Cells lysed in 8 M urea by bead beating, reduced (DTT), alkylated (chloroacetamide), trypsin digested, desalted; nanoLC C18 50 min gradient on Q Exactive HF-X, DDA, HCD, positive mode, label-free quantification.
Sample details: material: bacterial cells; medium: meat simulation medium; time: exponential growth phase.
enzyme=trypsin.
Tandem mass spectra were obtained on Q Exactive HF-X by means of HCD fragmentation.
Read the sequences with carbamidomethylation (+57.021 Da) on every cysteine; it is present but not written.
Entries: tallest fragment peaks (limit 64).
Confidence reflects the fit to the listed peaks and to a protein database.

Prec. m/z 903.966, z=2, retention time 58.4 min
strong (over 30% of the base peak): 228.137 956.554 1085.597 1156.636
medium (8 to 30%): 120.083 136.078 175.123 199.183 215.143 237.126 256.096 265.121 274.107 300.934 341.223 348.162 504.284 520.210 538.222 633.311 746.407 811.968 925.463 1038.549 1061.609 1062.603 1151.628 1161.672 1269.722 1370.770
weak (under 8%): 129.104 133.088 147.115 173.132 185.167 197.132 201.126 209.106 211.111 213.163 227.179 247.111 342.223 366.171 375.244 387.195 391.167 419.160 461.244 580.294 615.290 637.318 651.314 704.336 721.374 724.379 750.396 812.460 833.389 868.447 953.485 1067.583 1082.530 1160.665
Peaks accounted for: 175.123 is y1 +R | 375.244 is y3 +SL | 504.284 is y4 +E | 746.407 is y6 +LE | 956.554 is y8 +PL | 1085.597 is y9 +E | 1156.636 is y10 +A | 1269.722 is y11 +L | 1370.770 is y12 +T | 274.107 is b3 +GDT | 538.222 is b5 +YT | 1067.583 is y9-H2O | 256.096 is b3-H2O | 419.160 is b4-H2O | 520.210 is b5-H2O | 704.336 is b7-H2O | 173.132 is internal-SL-CO | 197.132 is internal-TL-H2O | 199.183 is internal-LL-CO | 201.126 is internal-SL | 215.143 is internal-TL | 227.179 is internal-LL | 237.126 is internal-TY-CO | 247.111 is internal-TY-H2O | 265.121 is internal-TY | 348.162 is internal-TYT-H2O | 366.171 is internal-TYT | 136.078 is immonium Y
Possible peptides: {"GDTYTLAEPLLEESLR": "90%"}
Modifications: none | Matched intensity: 59% | Protein's organism: Carnobacterium maltaromaticum | Neutral mass: 1805.917 Da